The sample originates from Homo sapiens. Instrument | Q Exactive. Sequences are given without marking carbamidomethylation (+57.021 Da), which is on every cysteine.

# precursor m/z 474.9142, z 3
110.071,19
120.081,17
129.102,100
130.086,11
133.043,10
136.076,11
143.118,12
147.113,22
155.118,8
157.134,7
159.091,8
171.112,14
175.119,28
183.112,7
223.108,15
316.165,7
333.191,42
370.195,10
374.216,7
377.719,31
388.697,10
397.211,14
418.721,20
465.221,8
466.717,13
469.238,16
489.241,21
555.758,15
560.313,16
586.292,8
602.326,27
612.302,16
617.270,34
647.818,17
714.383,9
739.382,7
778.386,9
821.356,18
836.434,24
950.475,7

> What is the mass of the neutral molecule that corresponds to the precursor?
1421.721 Da, i.e. (m/z − 1.00728) × 3.

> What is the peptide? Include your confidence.
1. KALCNPHIQADR | 99%

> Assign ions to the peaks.
175.119 (y1 +R); 489.241 (y4 +QAD); 602.326 (y5 +I); 739.382 (y6 +H); 370.195 (y6(2+)); 836.434 (y7 +P); 418.721 (y7(2+)); 950.475 (y8 +N); 555.758 (y9(2+) +C); 612.302 (y10(2+) +L); 647.818 (y11(2+) +A); 183.112 (b2-NH3); 469.238 (precursor-NH3(3+)); 110.071 (imm H); 133.043 (imm C(cam))

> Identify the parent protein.
AP-4 complex subunit beta-1 (AP4B1, Q9Y6B7), residues 15 to 26.

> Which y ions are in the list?
y1, y4, y5, y6, y7, y8, y9, y10 and y11.

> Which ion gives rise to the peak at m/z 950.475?
Ion: y8. m/z: 950.475. Corresponds to the last 8 residues (NPHIQADR), charge 1+.

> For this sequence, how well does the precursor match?
theoretical_mz=474.9139; error=+0.7 ppm.